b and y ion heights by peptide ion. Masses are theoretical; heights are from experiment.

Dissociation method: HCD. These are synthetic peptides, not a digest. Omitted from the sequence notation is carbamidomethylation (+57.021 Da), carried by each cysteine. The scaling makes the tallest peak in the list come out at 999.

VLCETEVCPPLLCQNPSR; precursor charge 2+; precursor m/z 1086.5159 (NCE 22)
175.119 21 y1
359.204 131 y3
373.190 44 b3
473.247 53 y4
502.233 42 b4
591.308 15 y10²⁺
601.305 48 y5
603.281 46 b5
732.323 193 b6
761.336 177 y6
831.392 321 b7
835.903 7 y14²⁺
874.420 110 y7
900.424 50 y15²⁺
980.440 78 y16²⁺
987.504 10 y8
991.422 436 b8
1036.982 10 y17²⁺
1084.557 56 y9
1088.475 14 b9
1181.609 999 y10
1185.528 7 b10
1298.612 36 b11
1341.640 494 y11
1411.696 48 b12
1440.709 125 y12
1569.751 57 y13
1571.727 24 b13
1670.799 45 y14
1699.785 7 b14
1799.841 17 y15
1813.828 26 b15
1997.913 6 b17

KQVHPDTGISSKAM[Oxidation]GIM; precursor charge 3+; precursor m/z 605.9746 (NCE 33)
150.058 710 y1
247.148 54 b4²⁺
257.161 32 b2
263.142 58 y2
353.188 387 b6²⁺
356.229 87 b3
403.711 110 b7²⁺
432.222 416 b8²⁺
467.199 35 y4
488.764 186 b9²⁺
493.288 999 b4
532.280 87 b10²⁺
556.278 52 y11²⁺
639.844 70 b12²⁺
675.362 50 b13²⁺
705.368 93 b6
748.880 39 b14²⁺
777.391 287 b15²⁺
806.416 40 b7
833.933 80 b16²⁺
840.395 430 y8
863.437 424 b8
976.521 167 b9
1010.501 105 y10
1063.553 74 b10
1111.549 77 y11
1150.585 39 b11
1323.628 52 y13

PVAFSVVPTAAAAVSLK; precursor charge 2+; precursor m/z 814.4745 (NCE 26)
147.113 5 y1
197.128 134 b2
260.197 8 y2
268.166 231 b3
347.229 36 y3
415.234 161 b4
446.297 16 y4
464.777 7 y10²⁺
502.266 111 b5
514.311 10 y11²⁺
517.334 18 y5
588.372 21 y6
601.334 202 b6
659.409 20 y7
680.895 2 y14²⁺
700.403 285 b7
716.414 5 y15²⁺
730.446 12 y8
797.456 7 b8
831.493 18 y9
898.503 2 b9
928.546 999 y10
969.540 5 b10
1027.615 414 y11
1040.578 4 b11
1111.615 5 b12
1126.683 141 y12
1182.652 5 b13
1213.715 238 y13
1281.720 7 b14
1360.783 117 y14
1368.752 2 b15
1431.821 153 y15
1530.889 7 y16

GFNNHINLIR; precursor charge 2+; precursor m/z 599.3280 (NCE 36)
175.119 583 y1
205.097 194 b2
288.203 163 y2
319.140 63 b3
383.240 310 y6²⁺
401.287 161 y3
433.183 26 b4
440.262 82 y7²⁺
497.283 115 y8²⁺
515.330 905 y4
570.242 153 b5
570.817 49 y9²⁺
628.414 999 y5
683.326 53 b6
765.473 485 y6
797.369 64 b7
879.516 257 y7
910.453 54 b8
993.559 226 y8
1023.537 9 b9

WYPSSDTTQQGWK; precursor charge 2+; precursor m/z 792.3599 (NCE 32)
147.113 95 y1
333.192 45 y2
350.150 112 b2
390.214 111 y3
518.272 123 y4
617.789 654 y11²⁺
646.331 72 y5
699.320 70 y12²⁺
747.378 129 y6
848.426 203 y7
963.453 120 y8
1050.485 352 y9
1137.517 473 y10
1234.570 999 y11
1397.633 33 y12

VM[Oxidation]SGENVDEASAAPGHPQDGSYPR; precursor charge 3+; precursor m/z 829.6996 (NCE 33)
175.119 103 y1
247.111 268 b2
272.172 99 y2
334.143 59 b3
391.165 28 b4
435.235 38 y3
460.217 92 y8²⁺
520.207 43 b5
522.267 46 y4
528.747 100 y9²⁺
557.257 40 y10²⁺
579.289 481 y5
605.784 553 y11²⁺
634.250 67 b6
641.302 143 y12²⁺
676.821 76 y13²⁺
694.315 87 y6
720.337 157 y14²⁺
733.319 54 b7
755.855 149 y15²⁺
820.377 103 y16²⁺
822.374 70 y7
877.890 252 y17²⁺
919.427 999 y8
927.424 85 y18²⁺
984.446 75 y19²⁺
1056.486 67 y9
1077.478 57 y21²⁺
1113.507 78 y10
1120.994 117 y22²⁺
1210.560 825 y11
1281.597 165 y12
1352.634 46 y13
1439.666 98 y14

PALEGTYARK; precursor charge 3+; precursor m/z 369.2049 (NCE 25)
147.113 61 y1
169.097 435 b2
187.629 52 y3²⁺
269.161 424 y4²⁺
282.181 212 b3
303.214 100 y2
319.685 133 y5²⁺
348.195 226 y6²⁺
374.251 999 y3
411.224 222 b4
412.717 292 y7²⁺
468.245 203 b5
469.259 736 y8²⁺
480.251 45 b9²⁺
504.777 993 y9²⁺
537.314 946 y4
569.293 112 b6
638.362 109 y5
695.383 471 y6
824.426 326 y7

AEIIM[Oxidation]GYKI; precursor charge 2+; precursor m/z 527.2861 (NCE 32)
132.102 95 y1
201.087 999 b2
260.197 317 y2
314.171 269 b3
370.704 100 y6²⁺
423.260 52 y3
427.246 78 y7²⁺
427.255 78 b4
480.282 264 y4
574.291 10 b5
627.317 609 y5
631.312 16 b6
740.401 640 y6
794.375 18 b7
853.485 512 y7
982.528 65 y8

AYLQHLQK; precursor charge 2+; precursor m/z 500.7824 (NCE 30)
147.113 999 y1
235.108 556 b2
275.171 114 y2
383.732 314 y6²⁺
388.255 134 y3
465.264 422 y7²⁺
525.314 237 y4
613.309 129 b5
653.373 295 y5
766.457 818 y6
854.452 137 b7

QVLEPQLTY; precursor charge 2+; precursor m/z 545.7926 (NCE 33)
182.081 999 y1
228.134 182 b2
283.129 598 y2
341.218 84 b3
470.261 357 b4
567.314 81 b5
621.324 60 y5
695.372 511 b6
808.456 145 b7

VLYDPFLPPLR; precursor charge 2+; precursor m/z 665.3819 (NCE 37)
175.119 82 y1
213.160 313 b2
288.203 7 y2
376.223 11 b3
385.256 46 y3
420.261 50 y7²⁺
482.309 784 y4
491.250 19 b4
559.306 4 y9²⁺
588.303 4 b5
595.393 160 y5
735.371 6 b6
742.461 103 y6
839.514 999 y7
848.455 2 b7
954.541 67 y8
1117.604 79 y9
1230.688 10 y10

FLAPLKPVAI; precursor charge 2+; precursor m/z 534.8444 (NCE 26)
132.102 81 y1
203.139 94 y2
261.160 891 b2
332.197 295 b3
369.250 486 y7²⁺
399.260 131 y4
404.768 304 y8²⁺
469.297 11 b9²⁺
527.355 82 y5
640.439 82 y6
737.492 999 y7
808.529 772 y8
866.550 50 b8
921.613 26 y9
937.587 57 b9

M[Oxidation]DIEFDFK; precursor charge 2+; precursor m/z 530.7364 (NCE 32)
147.113 524 y1
263.070 485 b2
294.181 999 y2
376.154 278 b3
409.208 165 y3
556.277 330 y4
685.319 451 y5
798.403 280 y6
913.430 226 y7

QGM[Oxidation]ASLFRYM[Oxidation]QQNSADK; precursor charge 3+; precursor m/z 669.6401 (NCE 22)
147.113 60 y1
186.087 59 b2
262.140 43 y2
333.123 73 b3
333.177 14 y3
395.688 12 y7²⁺
404.160 45 b4
420.209 47 y4
469.206 23 y8²⁺
491.192 20 b5
534.252 63 y5
550.737 19 y9²⁺
604.276 11 b6
609.276 11 b10²⁺
628.788 416 y10²⁺
662.310 50 y6
673.305 16 b11²⁺
702.322 999 y11²⁺
758.864 795 y12²⁺
790.369 83 y7
802.380 915 y13²⁺
837.899 654 y14²⁺
911.417 149 y15²⁺
930.904 24 b16²⁺
937.404 25 y8
939.927 135 y16²⁺
1100.468 41 y9